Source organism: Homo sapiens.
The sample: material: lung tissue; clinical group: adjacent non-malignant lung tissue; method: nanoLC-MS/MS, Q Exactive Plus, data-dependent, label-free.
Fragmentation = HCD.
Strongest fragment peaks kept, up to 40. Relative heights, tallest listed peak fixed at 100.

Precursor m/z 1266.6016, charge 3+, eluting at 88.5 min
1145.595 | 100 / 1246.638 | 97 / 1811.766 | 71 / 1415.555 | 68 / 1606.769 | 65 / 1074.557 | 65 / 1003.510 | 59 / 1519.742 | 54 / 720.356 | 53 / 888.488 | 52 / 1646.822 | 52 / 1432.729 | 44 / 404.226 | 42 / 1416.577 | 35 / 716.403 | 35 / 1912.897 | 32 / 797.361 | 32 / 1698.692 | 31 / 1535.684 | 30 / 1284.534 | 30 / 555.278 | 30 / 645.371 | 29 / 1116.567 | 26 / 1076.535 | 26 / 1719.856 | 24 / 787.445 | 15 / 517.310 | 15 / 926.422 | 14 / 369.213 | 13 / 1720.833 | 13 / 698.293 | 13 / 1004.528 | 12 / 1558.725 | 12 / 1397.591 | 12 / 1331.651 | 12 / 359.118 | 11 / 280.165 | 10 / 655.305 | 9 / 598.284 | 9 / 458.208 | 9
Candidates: {"GYNQFAYDGKDYIALNEDLSSWTAADTAAQITQR isolated at M+1": 0.85}
Formula: C167H246N44O58
Monoisotopic mass: 3795.7653 Da
Explained intensity: 55%
Bonds covered: 16 of 33
Annotated peaks:
1145.595 y11
1246.638 y12
1606.769 y15
1074.557 y10
1003.510 y9
1519.742 y14
888.488 y8
1432.729 y13
404.226 y3
716.403 y6
1535.684 b13
645.371 y5
1719.856 y16
787.445 y7
517.310 y4
1558.725 y28^2
359.118 int. NED